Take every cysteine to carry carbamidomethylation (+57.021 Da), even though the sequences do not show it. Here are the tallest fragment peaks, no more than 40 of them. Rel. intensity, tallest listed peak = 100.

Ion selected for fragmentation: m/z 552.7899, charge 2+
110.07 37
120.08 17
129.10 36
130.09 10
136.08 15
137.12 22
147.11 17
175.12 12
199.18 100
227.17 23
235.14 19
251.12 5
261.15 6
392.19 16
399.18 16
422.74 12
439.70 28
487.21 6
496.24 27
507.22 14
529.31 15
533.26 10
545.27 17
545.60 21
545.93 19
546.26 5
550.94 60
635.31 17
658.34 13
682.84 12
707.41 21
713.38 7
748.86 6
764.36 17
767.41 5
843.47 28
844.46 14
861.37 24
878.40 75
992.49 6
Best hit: LLNEKDMNK
How sure: very high, 99%
Modifications: none
Formula: C46H81N13O16S
Monoisotopic mass: 1103.5645 Da
Protein's organism: Homo sapiens
Measured neutral mass: 1103.565 Da
Ion assignments: 129.10 is y1-H2O, 130.09 is y1-NH3, 147.11 is y1, 199.18 is a2, 227.17 is b2, 261.15 is y2, 392.19 is y3, 439.70 is y7²⁺, 487.21 is internal NEKD, 496.24 is y8²⁺, 507.22 is y4, 635.31 is y5, 713.38 is b6, 764.36 is y6, 861.37 is y7-NH3, 878.40 is y7

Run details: The origin of the sample is Homo sapiens. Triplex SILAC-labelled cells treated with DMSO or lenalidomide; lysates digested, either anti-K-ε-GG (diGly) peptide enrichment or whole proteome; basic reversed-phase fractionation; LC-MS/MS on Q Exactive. Sample conditions: extract: whole proteome; method: triplex SILAC (light/medium/heavy), basic reversed-phase fractionation, Q Exactive; silac mix: light lenalidomide 1 uM, medium lenalidomide 10 uM, heavy DMSO; fraction: 17. For digestion, trypsin was used. The technique used to fragment the peptides was HCD.